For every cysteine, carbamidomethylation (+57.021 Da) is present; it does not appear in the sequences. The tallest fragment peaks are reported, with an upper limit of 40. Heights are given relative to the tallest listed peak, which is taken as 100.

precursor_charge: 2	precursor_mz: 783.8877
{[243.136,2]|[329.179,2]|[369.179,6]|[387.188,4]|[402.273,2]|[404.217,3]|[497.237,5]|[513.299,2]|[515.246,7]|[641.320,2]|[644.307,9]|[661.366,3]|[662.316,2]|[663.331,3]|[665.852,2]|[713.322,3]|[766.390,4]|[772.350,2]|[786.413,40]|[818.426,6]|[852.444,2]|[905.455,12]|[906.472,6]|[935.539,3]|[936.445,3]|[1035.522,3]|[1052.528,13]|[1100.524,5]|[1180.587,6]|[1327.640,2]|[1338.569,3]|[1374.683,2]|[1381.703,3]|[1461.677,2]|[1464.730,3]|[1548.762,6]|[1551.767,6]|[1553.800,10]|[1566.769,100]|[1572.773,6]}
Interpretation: EGK[+72.0211]QFSSAEEAALK (weak)
Marked peaks:
402.273,y(4)+
818.426,y(8)+
905.455,y(9)+
1052.528,y(10)+
1180.587,y(11)+
387.188,b(3)+
515.246,b(4)+
662.316,b(5)+
513.299,y(5)-H2O+
369.179,b(3)-H2O+
497.237,b(4)-H2O+
644.307,b(5)-H2O+
1566.769,precursor+

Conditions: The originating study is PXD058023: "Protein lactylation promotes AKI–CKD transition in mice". In terms of species, the sample is from Mus musculus. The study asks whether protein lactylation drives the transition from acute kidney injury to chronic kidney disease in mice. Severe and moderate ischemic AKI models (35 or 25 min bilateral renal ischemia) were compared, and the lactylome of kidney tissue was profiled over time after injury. Sample details: material: kidney. The proteins had been digested by trypsin. Spectra were acquired on timsTOF Pro. Where isotope peaks gave a fragment's charge, it was converted to its singly charged m/z.